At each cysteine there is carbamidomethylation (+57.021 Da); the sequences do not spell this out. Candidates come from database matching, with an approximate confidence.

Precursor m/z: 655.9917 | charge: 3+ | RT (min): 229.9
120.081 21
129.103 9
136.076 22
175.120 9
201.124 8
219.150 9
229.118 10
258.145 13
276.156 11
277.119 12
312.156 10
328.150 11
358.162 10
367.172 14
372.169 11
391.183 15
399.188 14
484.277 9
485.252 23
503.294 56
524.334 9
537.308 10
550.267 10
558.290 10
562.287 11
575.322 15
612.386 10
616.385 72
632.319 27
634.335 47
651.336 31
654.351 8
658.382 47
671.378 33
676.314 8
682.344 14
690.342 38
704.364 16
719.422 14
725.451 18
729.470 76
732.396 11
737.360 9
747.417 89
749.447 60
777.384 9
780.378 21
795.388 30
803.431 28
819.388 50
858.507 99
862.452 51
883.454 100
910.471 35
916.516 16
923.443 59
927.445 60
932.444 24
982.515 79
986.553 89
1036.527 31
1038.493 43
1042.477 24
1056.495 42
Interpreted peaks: 120.081 F immonium; 129.103 y1-H2O+; 136.076 Y immonium; 258.145 y2-H2O+; 276.156 y2+; 358.162 LDE internal; 367.172 b3+; 391.183 y3+; 634.335 b6+; 651.336 y5+; 719.422 a7+; 747.417 b7+; 780.378 y6+; 910.471 b8+; 927.445 y7+; 1056.495 y8+
Rank 1: HQTPIGLYEFEFLDEK (confidence 99%)
Calculated monoisotopic mass: 1964.9520 Da
Precursor error: +0.6 ppm
Bonds covered: 9 of 15
From protein: Phosphatidylcholine transfer protein (BN1205_024580, A0A125YIG1)
Residues: 636-651
Organism: Toxoplasma gondii
Precursor neutral mass: 1964.953 Da
Residues whose order the peaks leave open: H1-T3, P4-G6, F12-L13, E15-K16

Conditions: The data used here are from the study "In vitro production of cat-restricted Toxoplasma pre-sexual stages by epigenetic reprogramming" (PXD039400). Species listed for the study: Homo sapiens and Toxoplasma gondii RH. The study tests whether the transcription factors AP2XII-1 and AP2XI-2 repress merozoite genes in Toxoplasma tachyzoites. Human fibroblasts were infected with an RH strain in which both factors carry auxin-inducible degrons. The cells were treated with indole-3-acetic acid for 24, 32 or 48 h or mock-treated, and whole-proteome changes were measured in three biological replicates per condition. The sample: strain: RH AP2XII-1 mAID / AP2XI-2 mAID; material: infected human foreskin fibroblast cells; genotype: AP2XII-1 and AP2XI-2 conditional double knockdown (auxin-inducible degron); treatment: indole-3-acetic acid (AP2 depletion); time: 48 h; medium: DMEM with 10% fetal bovine serum. Proteolysis was carried out with trypsin. Recorded on Q Exactive HF.